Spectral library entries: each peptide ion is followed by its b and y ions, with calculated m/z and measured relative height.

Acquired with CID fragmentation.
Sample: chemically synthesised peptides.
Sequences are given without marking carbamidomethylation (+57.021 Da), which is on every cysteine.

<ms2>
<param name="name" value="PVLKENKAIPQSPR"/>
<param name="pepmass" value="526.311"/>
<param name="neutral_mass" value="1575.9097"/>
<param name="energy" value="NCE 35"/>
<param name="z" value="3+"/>
<mz>197.128 272.172 284.179 292.661 310.213 349.203 359.204 405.248 438.307 440.766 448.769 487.262 497.308 505.791 545.835 567.350 570.312 584.315 634.359 653.380 681.393 690.902 697.399 740.436 768.436 809.488 880.525 896.531 993.609</mz>
<intensity>80 20 20 250 40 20 40 130 10 190 20 50 829 80 10 50 40 999 60 10 40 470 110 60 100 40 20 20 80</intensity>
<ion>"b2" "y2" "b5++" "y5++" "b3" "y6++" "y3" "b7++" "b4" "b8++" "y8++" "y4" "b9++" "y9++" "b10++" "b5" "y10++" "y5" "y11++" "b12++" "b6" "y12++" "y6" "y13++" "y7" "b7" "b8" "y8" "b9"</ion>
</ms2>

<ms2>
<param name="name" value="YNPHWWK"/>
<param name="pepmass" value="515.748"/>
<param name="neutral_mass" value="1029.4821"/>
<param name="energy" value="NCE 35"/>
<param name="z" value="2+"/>
<mz>147.113 278.114 328.669 333.192 377.195 434.217 656.330 698.305 753.383 867.426 884.384</mz>
<intensity>10 300 20 30 120 50 30 30 999 20 30</intensity>
<ion>"y1" "b2" "y4++" "y2" "y5++" "y6++" "y4" "b5" "y5" "y6" "b6"</ion>
</ms2>

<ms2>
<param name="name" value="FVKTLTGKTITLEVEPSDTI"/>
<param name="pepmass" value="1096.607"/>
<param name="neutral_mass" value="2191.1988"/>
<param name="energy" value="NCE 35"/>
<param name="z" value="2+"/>
<mz>476.287 532.261 589.371 661.304 690.419 747.440 760.372 766.458 830.980 875.535 879.506 889.415 923.022 973.538 976.583 980.536 1002.499 1031.059 1089.667 1190.714 1216.631 1303.798 1317.678 1432.841 1445.773 1502.795 1531.909 1603.843 1660.952 1716.927 1817.974</mz>
<intensity>20 679 30 120 60 20 50 40 90 110 20 140 40 80 40 380 70 220 20 110 20 559 30 250 20 80 480 70 999 20 40</intensity>
<ion>"b4" "y5" "b5" "y6" "b6" "b7" "y7" "b14++" "b15++" "b8" "b16++" "y8" "b17++" "y18++" "b9" "b18++" "y9" "b19++" "b10" "b11" "y11" "b12" "y12" "b13" "y13" "y14" "b14" "y15" "b15" "y16" "y17"</ion>
</ms2>

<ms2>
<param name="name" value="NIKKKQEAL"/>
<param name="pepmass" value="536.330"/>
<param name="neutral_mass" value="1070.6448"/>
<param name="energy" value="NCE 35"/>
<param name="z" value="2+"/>
<mz>228.134 294.671 356.229 370.742 422.766 435.264 460.240 470.782 479.308 484.324 588.335 612.419 716.430 740.478 844.525 940.557</mz>
<intensity>75 25 25 75 275 175 25 999 599 100 100 50 200 25 275 75</intensity>
<ion>"b2" "y5++" "b3" "b6++" "y7++" "b7++" "y4" "b8++" "y8++" "b4" "y5" "b5" "y6" "b6" "y7" "b8"</ion>
</ms2>

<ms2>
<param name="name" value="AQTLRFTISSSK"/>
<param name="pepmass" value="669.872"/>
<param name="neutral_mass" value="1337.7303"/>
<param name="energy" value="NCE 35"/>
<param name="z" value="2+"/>
<mz>200.103 234.145 301.151 321.177 408.209 409.730 466.272 509.788 519.801 521.293 553.304 570.336 596.820 622.341 634.354 717.404 769.409 818.452 925.510 931.536 1018.568 1038.594 1105.600 1139.642 1192.632</mz>
<intensity>53 237 53 237 605 131 79 53 79 237 53 421 158 184 263 105 210 289 158 999 552 131 579 342 605</intensity>
<ion>"b2" "y2" "b3" "y3" "y4" "b7++" "b8++" "b9++" "y9++" "y5" "b10++" "b5" "b11++" "y6" "y11++" "b6" "y7" "b7" "y8" "b8" "b9" "y9" "b10" "y10" "b11"</ion>
</ms2>

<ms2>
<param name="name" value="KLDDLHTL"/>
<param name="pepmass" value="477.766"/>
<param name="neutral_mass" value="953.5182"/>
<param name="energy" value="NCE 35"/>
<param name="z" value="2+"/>
<mz>233.150 242.186 357.213 361.695 370.208 412.219 472.240 483.293 585.324 598.320 713.346 722.383 826.430</mz>
<intensity>263 53 105 263 105 999 210 53 105 105 263 368 368</intensity>
<ion>"y2" "b2" "b3" "b6++" "y3" "b7++" "b4" "y4" "b5" "y5" "y6" "b6" "y7"</ion>
</ms2>

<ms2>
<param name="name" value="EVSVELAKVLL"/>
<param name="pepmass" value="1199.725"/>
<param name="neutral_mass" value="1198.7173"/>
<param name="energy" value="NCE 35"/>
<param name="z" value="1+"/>
<mz>472.349 543.386 656.471 657.345 728.383 856.477 955.546 971.614 1068.630</mz>
<intensity>40 20 30 50 120 120 999 10 589</intensity>
<ion>"y4" "y5" "y6" "b6" "b7" "b8" "b9" "y9" "b10"</ion>
</ms2>

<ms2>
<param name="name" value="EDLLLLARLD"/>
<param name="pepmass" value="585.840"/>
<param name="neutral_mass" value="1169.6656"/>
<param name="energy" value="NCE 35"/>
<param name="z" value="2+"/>
<mz>245.077 247.129 358.161 403.230 407.263 462.779 463.805 471.245 474.267 519.321 521.319 697.413 700.435 768.450 813.519 924.551 926.603 1037.635</mz>
<intensity>50 220 210 420 30 450 200 290 999 539 30 380 659 250 220 549 80 80</intensity>
<ion>"b2" "y2" "b3" "y3" "y7++" "b8++" "y8++" "b4" "y4" "b9++" "y9++" "b6" "y6" "b7" "y7" "b8" "y8" "b9"</ion>
</ms2>

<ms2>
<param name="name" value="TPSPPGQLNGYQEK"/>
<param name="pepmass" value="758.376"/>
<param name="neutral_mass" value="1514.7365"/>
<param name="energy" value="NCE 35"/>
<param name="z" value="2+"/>
<mz>286.140 567.277 615.809 624.299 659.325 665.325 707.852 738.342 778.409 851.426 892.452 949.474 979.484 1036.506 1112.537 1133.559 1230.611 1240.596 1317.643 1369.638</mz>
<intensity>10 100 999 110 330 50 90 40 10 70 10 20 30 60 30 210 140 20 40 20</intensity>
<ion>"b3" "y4" "y11++" "y5" "y12++" "b7" "y13++" "y6" "b8" "y7" "b9" "b10" "y8" "y9" "b11" "y10" "y11" "b12" "y12" "b13"</ion>
</ms2>